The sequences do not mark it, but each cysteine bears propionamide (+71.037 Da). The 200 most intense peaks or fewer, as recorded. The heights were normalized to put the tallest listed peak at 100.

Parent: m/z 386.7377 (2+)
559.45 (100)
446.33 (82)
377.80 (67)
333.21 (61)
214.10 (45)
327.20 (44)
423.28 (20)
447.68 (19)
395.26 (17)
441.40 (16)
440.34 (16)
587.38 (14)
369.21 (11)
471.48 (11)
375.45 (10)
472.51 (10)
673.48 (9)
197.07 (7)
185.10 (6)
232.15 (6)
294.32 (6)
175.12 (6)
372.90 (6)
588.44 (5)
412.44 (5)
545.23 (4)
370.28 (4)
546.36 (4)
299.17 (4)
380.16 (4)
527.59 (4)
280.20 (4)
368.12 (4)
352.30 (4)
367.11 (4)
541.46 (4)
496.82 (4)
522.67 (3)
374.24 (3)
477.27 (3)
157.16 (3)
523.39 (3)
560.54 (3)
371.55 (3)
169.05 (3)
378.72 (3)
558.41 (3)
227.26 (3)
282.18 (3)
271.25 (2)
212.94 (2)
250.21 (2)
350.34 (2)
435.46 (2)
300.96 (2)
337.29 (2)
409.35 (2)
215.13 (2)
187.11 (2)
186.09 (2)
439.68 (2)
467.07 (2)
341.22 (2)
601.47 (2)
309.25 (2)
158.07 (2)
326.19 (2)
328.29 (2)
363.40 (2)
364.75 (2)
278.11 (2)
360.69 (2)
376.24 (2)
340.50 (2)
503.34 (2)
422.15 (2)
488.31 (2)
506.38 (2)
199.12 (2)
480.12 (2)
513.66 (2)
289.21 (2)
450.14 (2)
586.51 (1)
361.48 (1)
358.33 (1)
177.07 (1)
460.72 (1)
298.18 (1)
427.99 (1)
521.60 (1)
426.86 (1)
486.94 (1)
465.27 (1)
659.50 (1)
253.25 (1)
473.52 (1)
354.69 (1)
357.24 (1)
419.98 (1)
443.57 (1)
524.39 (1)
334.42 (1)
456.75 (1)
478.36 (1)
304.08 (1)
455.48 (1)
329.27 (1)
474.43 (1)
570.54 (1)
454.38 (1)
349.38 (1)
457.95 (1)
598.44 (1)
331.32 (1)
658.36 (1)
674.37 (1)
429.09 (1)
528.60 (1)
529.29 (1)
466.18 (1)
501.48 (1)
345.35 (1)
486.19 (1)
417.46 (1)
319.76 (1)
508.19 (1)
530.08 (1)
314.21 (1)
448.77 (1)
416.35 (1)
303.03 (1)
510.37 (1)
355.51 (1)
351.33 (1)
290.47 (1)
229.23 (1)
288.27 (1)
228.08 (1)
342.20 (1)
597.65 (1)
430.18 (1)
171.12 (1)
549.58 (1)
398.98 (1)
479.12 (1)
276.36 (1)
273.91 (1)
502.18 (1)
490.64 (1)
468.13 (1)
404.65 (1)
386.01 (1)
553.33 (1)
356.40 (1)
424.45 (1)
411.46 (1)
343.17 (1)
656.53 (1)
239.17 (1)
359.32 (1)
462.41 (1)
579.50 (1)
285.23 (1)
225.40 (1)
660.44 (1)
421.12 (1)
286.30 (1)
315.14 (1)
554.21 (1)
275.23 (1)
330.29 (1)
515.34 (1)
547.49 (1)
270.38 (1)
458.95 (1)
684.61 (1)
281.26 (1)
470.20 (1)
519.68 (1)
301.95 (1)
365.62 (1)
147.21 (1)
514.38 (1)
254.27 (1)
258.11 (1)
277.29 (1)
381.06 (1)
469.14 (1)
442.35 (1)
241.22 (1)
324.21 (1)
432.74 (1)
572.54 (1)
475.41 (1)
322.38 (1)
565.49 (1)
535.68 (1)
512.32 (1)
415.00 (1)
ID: VNLITGR (almost certain)
Mods: none; Theoretical neutral mass: 771.4603 Da; Precursor mass error: +0.7 ppm; Bond coverage: 6 of 6; Neutral mass: 771.461 Da
Fragment ions: y1 at 175.12; y2 at 232.15; y3 at 333.21; y4 at 446.33; y5 at 559.45; y6 at 673.48; b2 at 214.10; b3 at 327.20; b4 at 440.34; y1-H2O at 157.16; b2-NH3 at 197.07; b4-NH3 at 423.28; b5-H2O at 523.39; a3 at 299.17; prec-H2O++ at 377.80; b4-NH3 isotope at 424.45; b5-H2O isotope at 524.39; y5 isotope at 560.54; y6 isotope at 674.37

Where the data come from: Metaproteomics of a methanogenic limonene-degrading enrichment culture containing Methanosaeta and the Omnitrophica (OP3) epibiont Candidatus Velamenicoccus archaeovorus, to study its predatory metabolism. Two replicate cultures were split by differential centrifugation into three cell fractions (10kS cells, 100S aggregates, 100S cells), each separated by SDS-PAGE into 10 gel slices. Sample details: run type: fraction series; organism: Methanosaeta and Candidatus Velamenicoccus archaeovorus (enrichment culture); material: cells; medium: methanogenic medium with limonene as carbon source; fraction: gel slice 10. Proteolysis: trypsin. Note that the data were acquired on LTQ Orbitrap Velos with CID fragmentation. Fragments were measured at unit resolution, so match them within 0.5 m/z.